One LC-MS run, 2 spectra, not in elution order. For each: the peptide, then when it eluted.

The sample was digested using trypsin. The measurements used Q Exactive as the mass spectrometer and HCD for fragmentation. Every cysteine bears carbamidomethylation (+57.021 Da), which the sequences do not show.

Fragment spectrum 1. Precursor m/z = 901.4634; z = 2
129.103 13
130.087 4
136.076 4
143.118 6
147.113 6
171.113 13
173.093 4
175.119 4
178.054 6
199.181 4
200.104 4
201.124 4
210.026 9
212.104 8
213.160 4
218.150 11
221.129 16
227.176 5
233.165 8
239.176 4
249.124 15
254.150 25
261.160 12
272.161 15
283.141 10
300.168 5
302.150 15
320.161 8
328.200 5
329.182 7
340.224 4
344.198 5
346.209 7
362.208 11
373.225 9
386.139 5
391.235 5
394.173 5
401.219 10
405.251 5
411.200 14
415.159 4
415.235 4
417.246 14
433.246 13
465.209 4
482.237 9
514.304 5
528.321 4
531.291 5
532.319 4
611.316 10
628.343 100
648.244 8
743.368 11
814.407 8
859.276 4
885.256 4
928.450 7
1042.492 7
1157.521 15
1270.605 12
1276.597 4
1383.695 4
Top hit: VATFLLDNNAN[Deamidated]PNAQAK
How sure: near certain
Interpreted peaks: {"147.113": "y1 +K", "218.150": "y2 +A", "346.209": "y3 +Q", "417.246": "y4 +A", "531.291": "y5 +N", "628.343": "y6 +P", "743.368": "y7 +N[Deamidated]", "814.407": "y8 +A", "928.450": "y9 +N", "1042.492": "y10 +N", "1157.521": "y11 +D", "1270.605": "y12 +L", "1383.695": "y13 +L", "171.113": "b2 +VA", "272.161": "b3 +T", "532.319": "b5 +FL", "129.103": "y1-H2O", "130.087": "y1-NH3", "201.124": "y2-NH3", "328.200": "y3-H2O", "329.182": "y3-NH3", "611.316": "y6-NH3", "254.150": "b3-H2O", "401.219": "b4-H2O", "514.304": "b5-H2O", "143.118": "a2", "173.093": "internal-AT", "199.181": "internal-LL-CO", "200.104": "internal-AQ", "212.104": "internal-PN", "221.129": "internal-TF-CO", "227.176": "internal-LL", "233.165": "internal-FL-CO", "249.124": "internal-TF", "261.160": "internal-FL", "283.141": "internal-PNA", "302.150": "internal-ATF-H2O", "320.161": "internal-ATF", "344.198": "internal-TFL-H2O", "362.208": "internal-TFL", "411.200": "internal-PNAQ", "415.159": "internal-DNNA", "433.246": "internal-ATFL", "482.237": "internal-PNAQA"}
Retention time: 71.5 min

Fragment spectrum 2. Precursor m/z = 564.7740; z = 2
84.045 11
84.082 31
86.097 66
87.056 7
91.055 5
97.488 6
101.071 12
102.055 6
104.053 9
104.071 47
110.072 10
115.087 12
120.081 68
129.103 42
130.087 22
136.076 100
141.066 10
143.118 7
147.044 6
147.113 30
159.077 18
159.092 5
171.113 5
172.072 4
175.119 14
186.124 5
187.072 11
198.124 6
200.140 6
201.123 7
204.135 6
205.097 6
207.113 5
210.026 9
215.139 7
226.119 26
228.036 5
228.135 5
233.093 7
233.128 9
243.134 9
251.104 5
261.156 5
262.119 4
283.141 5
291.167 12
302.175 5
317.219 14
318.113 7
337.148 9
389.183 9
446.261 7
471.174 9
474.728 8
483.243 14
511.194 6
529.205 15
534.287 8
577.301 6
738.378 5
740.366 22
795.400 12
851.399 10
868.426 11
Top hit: YPQYMEGIK
How sure: near certain
Interpreted peaks: {"147.113": "y1 +K", "317.219": "y3 +GI", "446.261": "y4 +E", "577.301": "y5 +M", "740.366": "y6 +Y", "868.426": "y7 +Q", "483.243": "y8^2+ +P", "389.183": "b3 +YPQ", "129.103": "y1-H2O", "130.087": "y1-NH3", "851.399": "y7-NH3", "474.728": "y8-NH3^2+", "233.128": "a2", "318.113": "internal-MEG", "84.045": "imm(E-H2O)", "84.082": "imm(K-NH3)", "86.097": "imm(L/I)", "101.071": "imm(Q)", "102.055": "imm(E)", "104.053": "imm(M)", "136.076": "imm(Y)"}
Retention time: 65.6 min